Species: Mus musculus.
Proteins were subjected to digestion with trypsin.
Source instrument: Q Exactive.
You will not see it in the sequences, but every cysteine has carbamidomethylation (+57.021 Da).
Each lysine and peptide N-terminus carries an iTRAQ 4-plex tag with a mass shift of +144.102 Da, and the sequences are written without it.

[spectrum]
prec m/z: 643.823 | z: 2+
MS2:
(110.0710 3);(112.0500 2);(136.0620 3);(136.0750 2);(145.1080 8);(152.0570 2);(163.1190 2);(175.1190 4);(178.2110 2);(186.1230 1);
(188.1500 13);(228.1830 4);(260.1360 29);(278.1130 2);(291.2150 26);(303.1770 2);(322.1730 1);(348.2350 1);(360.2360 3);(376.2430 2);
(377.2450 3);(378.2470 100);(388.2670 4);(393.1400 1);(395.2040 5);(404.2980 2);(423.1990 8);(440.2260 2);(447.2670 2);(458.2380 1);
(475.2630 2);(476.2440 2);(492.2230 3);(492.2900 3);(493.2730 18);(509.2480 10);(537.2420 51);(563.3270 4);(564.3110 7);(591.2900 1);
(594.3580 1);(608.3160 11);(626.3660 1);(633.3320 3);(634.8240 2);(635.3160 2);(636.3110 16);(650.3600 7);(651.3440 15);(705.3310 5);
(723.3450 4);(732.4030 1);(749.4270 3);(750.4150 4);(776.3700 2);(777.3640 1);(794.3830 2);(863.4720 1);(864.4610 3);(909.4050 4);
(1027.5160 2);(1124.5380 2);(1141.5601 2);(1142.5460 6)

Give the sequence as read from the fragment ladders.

The precursor appears at m/z 643.823 with charge 2+; its neutral mass is 1285.631 Da.

Reading from the C-terminal end, the y series starts at water plus a proton (19.018):
y1 291.2150: +272.1972 = K(+144.10)
y2 378.2470: +87.0320 = S
y3 493.2730: +115.0260 = a gap consistent with D
y4 564.3110: +71.0380 = A
y5 651.3440: +87.0330 = S
y6 750.4150: +99.0710 = V
y7 864.4610: +114.0460 = N
y8 1027.5160: +163.0550 = Y
From the final y ion to the whole peptide (MH+): 259.12 = D with the terminal +144.10

Stepping through the b ions from the N-terminus, beginning from a proton (1.007):
b1 260.1360: +259.1287 = D with the terminal +144.10
b2 423.1990: +163.0630 = Y
b3 537.2420: +114.0430 = N
b4 636.3110: +99.0690 = V
b5 723.3450: +87.0340 = S
b6 794.3830: +71.0380 = A
b7 909.4050: +115.0220 = a gap consistent with D
Spacing between the final b ion and MH+ minus water: 359.22 = a gap that fits K(+144.10) + S (order open)

These steps get as far as DYNVSA[115.0220 Da]SK, leaving the gaps open.

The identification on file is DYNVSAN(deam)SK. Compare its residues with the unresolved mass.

The gap of 115.0220 is N(deam), calculated 115.027.
The whole peptide comes to 1285.639 Da, against 1285.631 measured.

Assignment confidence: 99%
Fragment assignments: 136.0750 (immonium Y), 145.1080 (intact tag), 260.1360 (b1), 278.1130 (int(YN)), 291.2150 (y1), 360.2360 (y2-H2O), 378.2470 (y2), 395.2040 (a2), 423.1990 (b2), 475.2630 (y3-H2O), 476.2440 (y3-NH3), 493.2730 (y3), 509.2480 (a3), 537.2420 (b3), 564.3110 (y4), 608.3160 (a4), 633.3320 (y5-H2O), 634.8240 (precursor-H2O(2+)), 635.3160 (precursor-NH3(2+)), 636.3110 (b4), 651.3440 (y5), 705.3310 (b5-H2O), 723.3450 (b5), 732.4030 (y6-H2O), 750.4150 (y6), 776.3700 (b6-H2O), 794.3830 (b6), 864.4610 (y7), 909.4050 (b7), 1027.5160 (y8)